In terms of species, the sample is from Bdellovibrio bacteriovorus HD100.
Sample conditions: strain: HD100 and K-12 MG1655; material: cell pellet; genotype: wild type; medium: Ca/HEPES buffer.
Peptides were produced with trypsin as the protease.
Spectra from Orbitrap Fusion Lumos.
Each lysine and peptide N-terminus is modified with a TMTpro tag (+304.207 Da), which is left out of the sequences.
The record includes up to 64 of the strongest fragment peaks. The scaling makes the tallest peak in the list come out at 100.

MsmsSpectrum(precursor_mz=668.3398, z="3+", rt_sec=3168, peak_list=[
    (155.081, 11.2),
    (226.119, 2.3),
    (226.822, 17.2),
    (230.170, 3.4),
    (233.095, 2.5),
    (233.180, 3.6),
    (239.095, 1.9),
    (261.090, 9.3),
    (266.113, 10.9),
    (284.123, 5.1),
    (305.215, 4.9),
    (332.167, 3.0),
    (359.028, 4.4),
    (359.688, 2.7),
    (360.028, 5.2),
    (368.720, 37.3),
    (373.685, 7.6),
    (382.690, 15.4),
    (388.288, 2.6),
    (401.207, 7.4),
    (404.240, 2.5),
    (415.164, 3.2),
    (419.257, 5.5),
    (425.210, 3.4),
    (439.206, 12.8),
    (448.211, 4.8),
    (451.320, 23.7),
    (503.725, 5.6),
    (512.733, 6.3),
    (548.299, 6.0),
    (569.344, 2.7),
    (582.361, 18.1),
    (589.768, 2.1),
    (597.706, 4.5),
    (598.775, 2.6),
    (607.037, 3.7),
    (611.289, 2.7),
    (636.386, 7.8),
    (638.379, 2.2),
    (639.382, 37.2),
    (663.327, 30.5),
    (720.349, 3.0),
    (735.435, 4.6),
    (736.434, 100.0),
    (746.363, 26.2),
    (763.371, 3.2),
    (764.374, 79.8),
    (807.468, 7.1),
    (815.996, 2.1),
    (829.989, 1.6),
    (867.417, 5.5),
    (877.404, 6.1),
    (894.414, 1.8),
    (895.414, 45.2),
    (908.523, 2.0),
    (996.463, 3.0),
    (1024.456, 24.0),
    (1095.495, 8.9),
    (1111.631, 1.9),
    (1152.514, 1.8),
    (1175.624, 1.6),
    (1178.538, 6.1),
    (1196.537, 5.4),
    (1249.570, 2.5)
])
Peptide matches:
* NEDTMEATAPGMK 99%
Modified residues: only the fixed ones; Formula: C71[13C]14H141N17[15N]4O29S2; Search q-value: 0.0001; Organism: Bdellovibrio bacteriovorus
Ion assignments:
- internal PG, 155.081
- internal APG, 226.119
- internal TM, 233.095
- internal ME, 261.090
- whole tag, 305.215
- y4^2, 368.720
- y5^2, 404.240
- b1, 419.257
- y1, 451.320
- b2, 548.299
- y2, 582.361
- y3, 639.382
- b3, 663.327
- y4, 736.434
- b4-H2O, 746.363
- b4, 764.374
- y5, 807.468
- a5, 867.417
- b5-H2O, 877.404
- b5, 895.414
- y6, 908.523
- a6, 996.463
- b6, 1024.456
- b7, 1095.495
- b8-H2O, 1178.538
- b8, 1196.537
- b9-H2O, 1249.570